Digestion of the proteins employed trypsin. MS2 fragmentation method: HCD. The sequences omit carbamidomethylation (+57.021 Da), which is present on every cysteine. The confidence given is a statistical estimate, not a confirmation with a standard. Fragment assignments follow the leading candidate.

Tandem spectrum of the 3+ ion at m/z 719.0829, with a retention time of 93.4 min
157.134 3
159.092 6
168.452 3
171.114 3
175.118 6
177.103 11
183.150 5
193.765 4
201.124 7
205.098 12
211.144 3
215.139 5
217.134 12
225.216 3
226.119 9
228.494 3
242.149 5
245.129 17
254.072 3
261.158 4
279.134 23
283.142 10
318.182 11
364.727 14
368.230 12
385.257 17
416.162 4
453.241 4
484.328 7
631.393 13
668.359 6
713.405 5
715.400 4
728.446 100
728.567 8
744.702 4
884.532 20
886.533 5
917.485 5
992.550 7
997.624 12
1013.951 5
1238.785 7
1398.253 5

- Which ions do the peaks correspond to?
  y(1) at 175.12 | y(3) at 385.26 | y(4) at 484.33 | y(5) at 631.39 | y(6) at 728.45 | y(6)(2+) at 364.73 | y(8) at 884.53 | y(9) at 997.62 | b(2) at 205.10 | b(3) at 318.18 | b(9) at 917.49 | y(3)-17 at 368.23 | a(2) at 177.10 | prec-17(3+) at 713.41 | internal-VA at 171.11 | internal-PI-28 at 183.15 | internal-PI at 211.14 | internal-PF-28 at 217.13 | internal-PQ at 226.12 | internal-IQ at 242.15 | internal-PF at 245.13 | internal-GPQ at 283.14

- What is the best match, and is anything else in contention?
  GFLFGPQVAIQLGVPFVPIR [high]

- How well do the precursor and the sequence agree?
  The calculated m/z comes out at 719.0857, for an error of -3.9 ppm.

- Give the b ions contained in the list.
  b2, b3 and b9.

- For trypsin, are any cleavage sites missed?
  No, none.